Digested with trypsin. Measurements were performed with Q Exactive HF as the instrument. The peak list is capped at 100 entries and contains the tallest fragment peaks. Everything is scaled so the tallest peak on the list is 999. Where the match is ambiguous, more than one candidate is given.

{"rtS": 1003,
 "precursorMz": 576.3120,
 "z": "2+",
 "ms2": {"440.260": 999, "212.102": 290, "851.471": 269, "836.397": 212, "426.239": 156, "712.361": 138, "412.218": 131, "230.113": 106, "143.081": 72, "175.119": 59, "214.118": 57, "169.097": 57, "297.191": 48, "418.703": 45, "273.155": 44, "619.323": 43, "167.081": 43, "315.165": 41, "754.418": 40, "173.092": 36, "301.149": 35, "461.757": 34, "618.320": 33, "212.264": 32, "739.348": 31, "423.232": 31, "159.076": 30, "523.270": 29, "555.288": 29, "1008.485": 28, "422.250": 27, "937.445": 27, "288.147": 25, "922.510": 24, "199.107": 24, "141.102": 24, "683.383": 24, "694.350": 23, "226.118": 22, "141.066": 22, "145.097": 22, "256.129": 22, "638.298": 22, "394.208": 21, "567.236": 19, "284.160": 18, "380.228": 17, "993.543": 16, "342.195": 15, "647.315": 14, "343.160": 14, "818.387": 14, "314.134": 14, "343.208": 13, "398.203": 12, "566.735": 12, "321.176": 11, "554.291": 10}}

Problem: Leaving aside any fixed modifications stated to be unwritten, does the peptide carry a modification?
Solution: No, none.

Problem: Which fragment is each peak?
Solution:
175.119,y1
343.208,y3
440.260,y4
555.288,y5
683.383,y6
342.195,y6 2+
754.418,y7
851.471,y8
426.239,y8 2+
922.510,y9
461.757,y9 2+
993.543,y10
159.076,b2
230.113,b3
301.149,b4
398.203,b5
712.361,b8
422.250,y4-H2O
423.232,y4-NH3
141.066,b2-H2O
212.102,b3-H2O
694.350,b8-H2O
273.155,a4
141.102,int(AP-CO)
169.097,int(AP)
297.191,int(PAK)

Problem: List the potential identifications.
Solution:
* ASAAPAKDPPAR [99%]
Probable second peptide in the scan: AAATPTDTTSSK, charge 2, m/z 575.78; its peaks: b2 143.081, b3 214.118, b4 315.165, y3 321.176, b5 412.218, y5 523.270, y6 638.298, y7 739.348, y8 836.397, y9 937.445, y10 1008.485